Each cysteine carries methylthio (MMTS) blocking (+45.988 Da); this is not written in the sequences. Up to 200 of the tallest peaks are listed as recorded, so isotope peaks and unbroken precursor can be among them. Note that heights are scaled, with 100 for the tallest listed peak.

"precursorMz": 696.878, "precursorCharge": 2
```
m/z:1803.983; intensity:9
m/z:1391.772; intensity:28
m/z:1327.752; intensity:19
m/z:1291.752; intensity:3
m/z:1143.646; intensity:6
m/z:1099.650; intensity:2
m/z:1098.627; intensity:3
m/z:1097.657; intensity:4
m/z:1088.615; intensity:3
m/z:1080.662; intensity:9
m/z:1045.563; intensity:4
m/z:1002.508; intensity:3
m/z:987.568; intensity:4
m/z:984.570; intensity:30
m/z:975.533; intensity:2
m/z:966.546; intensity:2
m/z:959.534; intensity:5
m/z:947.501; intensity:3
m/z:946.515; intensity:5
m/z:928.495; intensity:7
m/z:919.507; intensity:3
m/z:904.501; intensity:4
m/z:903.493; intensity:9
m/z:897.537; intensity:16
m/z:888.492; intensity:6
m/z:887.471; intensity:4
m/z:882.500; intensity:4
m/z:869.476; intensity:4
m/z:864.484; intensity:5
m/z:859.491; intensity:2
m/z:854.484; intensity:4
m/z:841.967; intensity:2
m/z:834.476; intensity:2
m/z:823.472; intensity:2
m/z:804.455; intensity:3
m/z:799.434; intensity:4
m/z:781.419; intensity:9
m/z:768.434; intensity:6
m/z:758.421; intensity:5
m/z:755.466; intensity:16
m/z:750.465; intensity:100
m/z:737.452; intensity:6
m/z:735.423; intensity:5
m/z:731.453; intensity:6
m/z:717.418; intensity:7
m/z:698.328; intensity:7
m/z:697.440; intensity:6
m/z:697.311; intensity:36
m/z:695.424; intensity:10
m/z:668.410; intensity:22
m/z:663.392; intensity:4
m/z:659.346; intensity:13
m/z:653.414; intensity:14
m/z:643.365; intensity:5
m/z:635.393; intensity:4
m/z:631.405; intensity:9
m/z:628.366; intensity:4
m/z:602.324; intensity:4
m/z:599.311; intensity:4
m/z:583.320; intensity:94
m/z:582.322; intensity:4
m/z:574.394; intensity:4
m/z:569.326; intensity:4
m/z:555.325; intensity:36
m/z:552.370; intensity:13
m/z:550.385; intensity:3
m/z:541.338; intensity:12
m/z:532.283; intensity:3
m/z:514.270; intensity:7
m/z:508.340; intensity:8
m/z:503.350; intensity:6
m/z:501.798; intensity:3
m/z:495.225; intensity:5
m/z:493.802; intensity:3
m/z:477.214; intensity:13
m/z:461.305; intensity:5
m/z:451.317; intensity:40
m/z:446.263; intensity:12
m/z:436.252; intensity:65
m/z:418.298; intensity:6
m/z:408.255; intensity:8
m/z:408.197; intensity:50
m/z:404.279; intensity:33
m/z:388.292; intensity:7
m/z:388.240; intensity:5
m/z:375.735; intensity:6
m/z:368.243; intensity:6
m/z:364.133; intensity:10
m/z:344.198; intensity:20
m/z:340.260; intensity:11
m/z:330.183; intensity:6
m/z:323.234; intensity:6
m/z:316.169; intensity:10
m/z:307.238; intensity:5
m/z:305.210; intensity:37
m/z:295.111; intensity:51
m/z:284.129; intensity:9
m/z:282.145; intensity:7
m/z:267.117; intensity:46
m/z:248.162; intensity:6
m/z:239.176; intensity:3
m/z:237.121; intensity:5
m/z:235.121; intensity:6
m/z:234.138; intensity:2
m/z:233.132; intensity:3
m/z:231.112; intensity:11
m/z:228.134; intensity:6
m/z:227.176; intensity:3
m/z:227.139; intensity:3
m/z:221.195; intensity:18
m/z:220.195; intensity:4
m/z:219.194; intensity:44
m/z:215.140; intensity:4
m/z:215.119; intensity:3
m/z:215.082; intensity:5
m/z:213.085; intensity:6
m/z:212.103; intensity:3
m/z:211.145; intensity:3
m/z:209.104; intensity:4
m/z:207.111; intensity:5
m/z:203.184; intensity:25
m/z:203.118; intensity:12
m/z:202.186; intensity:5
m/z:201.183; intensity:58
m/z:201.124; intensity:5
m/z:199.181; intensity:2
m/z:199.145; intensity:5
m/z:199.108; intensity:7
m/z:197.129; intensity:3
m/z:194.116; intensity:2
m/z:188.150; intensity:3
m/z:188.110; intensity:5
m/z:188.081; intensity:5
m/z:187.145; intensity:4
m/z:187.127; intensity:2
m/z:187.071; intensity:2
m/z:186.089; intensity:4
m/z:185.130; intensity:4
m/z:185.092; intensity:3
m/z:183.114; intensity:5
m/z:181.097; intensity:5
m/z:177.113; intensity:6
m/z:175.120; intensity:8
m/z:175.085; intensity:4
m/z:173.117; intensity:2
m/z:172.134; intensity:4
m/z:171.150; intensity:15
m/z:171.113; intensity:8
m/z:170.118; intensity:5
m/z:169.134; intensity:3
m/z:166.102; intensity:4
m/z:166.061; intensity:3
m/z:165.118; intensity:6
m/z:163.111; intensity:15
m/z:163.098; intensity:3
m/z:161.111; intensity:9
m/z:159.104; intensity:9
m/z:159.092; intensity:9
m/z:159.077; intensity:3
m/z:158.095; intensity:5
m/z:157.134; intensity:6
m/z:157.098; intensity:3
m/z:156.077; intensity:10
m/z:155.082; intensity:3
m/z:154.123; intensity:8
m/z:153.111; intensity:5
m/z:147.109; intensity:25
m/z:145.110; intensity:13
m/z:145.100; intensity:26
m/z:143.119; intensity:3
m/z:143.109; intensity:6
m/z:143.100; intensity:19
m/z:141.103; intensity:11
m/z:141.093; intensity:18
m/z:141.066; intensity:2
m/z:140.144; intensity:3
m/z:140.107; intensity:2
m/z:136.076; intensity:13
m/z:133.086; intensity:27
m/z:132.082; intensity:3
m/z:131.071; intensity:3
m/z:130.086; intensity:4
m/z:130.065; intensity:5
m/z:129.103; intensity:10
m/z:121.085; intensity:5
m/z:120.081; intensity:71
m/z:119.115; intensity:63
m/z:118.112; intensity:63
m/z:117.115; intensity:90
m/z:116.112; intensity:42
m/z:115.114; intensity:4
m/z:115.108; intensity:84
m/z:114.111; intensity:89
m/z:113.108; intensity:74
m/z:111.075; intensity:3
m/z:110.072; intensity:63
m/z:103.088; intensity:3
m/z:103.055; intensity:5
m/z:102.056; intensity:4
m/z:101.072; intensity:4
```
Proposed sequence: not identified
Neutral mass: 1391.741 Da

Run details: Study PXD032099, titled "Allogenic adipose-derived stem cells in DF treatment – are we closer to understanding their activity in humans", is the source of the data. The sample derives from Homo sapiens. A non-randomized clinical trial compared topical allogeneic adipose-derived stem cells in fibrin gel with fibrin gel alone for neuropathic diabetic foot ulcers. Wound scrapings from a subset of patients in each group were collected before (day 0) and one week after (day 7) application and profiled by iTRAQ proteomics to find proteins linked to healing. Experimental condition: material: wound scraping; clinical group: neuropathic diabetic foot ulcer. The enzyme used for digestion was Lys-C. Note that the instrument was Q Exactive. Fragments with a clear isotope pattern were recalculated as singly charged ions.